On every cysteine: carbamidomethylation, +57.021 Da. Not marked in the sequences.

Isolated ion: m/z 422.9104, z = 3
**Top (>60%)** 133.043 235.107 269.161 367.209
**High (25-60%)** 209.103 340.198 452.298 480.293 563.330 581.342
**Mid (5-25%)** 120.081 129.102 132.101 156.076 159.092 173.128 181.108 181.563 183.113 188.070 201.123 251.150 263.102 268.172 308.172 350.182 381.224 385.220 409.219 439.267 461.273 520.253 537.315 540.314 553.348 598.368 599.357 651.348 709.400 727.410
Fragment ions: 132.101: y1; 181.108: AH-CO internal; 201.123: a2; 209.103: AH internal; 251.150: y2-H2O; 269.161: y2; 308.172: VAH internal; 340.198: y3; 367.209: b3-H2O; 385.220: b3; 409.219: TVAH internal; 439.267: y4; 480.293: b4-H2O; 540.314: y5; 581.342: b5-H2O; 599.357: b5; 651.348: y6-NH3; 709.400: b6-H2O; 727.410: b6
Potential peptides:
1. EVRLTQTVAHL (prob. 99%)
PTMs: none | Chemical formula: C55H95N17O17 | Calculated monoisotopic mass: 1265.7092 Da | Intensity explained: 53% | Cleavages seen: 7 of 10 | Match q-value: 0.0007 | Protein's organism: Homo sapiens

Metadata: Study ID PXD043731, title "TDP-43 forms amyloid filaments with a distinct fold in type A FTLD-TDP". Biological source: Homo sapiens. Proteins were cut into peptides with chymotrypsin. Instrument = Orbitrap Eclipse; fragmentation = HCD.